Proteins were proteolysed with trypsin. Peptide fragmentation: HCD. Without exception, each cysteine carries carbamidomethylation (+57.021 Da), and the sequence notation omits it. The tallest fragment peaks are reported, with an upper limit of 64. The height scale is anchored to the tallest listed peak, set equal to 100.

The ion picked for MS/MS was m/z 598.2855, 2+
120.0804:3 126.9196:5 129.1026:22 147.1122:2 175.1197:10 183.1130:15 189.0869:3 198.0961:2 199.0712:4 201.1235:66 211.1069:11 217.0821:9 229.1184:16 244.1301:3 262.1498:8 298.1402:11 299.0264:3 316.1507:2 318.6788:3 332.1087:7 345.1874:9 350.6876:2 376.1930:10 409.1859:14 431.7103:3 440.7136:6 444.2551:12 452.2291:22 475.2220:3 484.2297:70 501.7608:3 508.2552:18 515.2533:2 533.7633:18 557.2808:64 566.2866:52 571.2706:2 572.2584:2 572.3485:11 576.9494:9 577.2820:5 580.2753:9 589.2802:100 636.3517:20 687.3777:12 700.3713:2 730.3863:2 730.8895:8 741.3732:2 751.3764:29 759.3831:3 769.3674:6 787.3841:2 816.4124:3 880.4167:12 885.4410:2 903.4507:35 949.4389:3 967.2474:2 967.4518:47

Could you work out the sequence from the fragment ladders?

Neutral precursor mass: 1194.556 Da, from m/z 598.2855 at charge 2+.

y ions, from the C-terminus, starting at water plus a proton (19.018):
y1 175.1197: +156.1019 = R
y2 262.1498: +87.0301 = S
y3 409.1859: +147.0361 = M(+15.99)
y4 508.2552: +99.0693 = V
y5 636.3517: +128.0965 = K
y6 751.3764: +115.0247 = D
y7 880.4167: +129.0403 = E
y8 967.4518: +87.0351 = S
Whole peptide (MH+) minus the last y ion: 228.11 = possibly D + L/I, or E + V, or M + P (order not shown)

The b ladder begins at 1.007 (a proton) and is read from the N-terminus:
b2 229.1184: +228.1111 = possibly D + L/I, or E + V, or M + P (order not shown)
b3 316.1507: +87.0323 = S
b? 787.3841: +471.2334 = a stretch of undetermined residues
What is left from the last b ion to MH+ less water: 390.17 = a stretch of undetermined residues

Combined: [gap 228.1111]SEDKVM[Oxidation]SR. These steps give only the mass of each gap.

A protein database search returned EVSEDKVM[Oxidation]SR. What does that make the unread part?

EV weighs 228.111, for the gap of 228.1111.
Calculated mass 1194.555 Da; observed 1194.556 Da.

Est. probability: 0.99
Fragment matches: y1+ 175.1197, y2+ 262.1498, y3+ 409.1859, y4+ 508.2552, y5+ 636.3517, y5++ 318.6788, y6+ 751.3764, y6++ 376.1930, y7+ 880.4167, y7++ 440.7136, y8+ 967.4518, y8++ 484.2297, y9++ 533.7633, b2+ 229.1184, b3+ 316.1507, b7+ 787.3841, y3-CH4SO+ 345.1874, y4-CH4SO+ 444.2551, y5-CH4SO+ 572.3485, y6-CH4SO+ 687.3777, y7-H2O++ 431.7103, y8-CH4SO+ 903.4507, y8-H2O+ 949.4389, y8-CH4SO++ 452.2291, y8-H2O++ 475.2220, y9-CH4SO++ 501.7608, b2-H2O+ 211.1069, b3-H2O+ 298.1402, b7-H2O+ 769.3674, a2+ 201.1235, precursor-CH4SO++ 566.2866, precursor-H2O++ 589.2802, int SE-CO 189.0869, int SE-H2O 199.0712, int SE 217.0821, int DK 244.1301, int SED 332.1087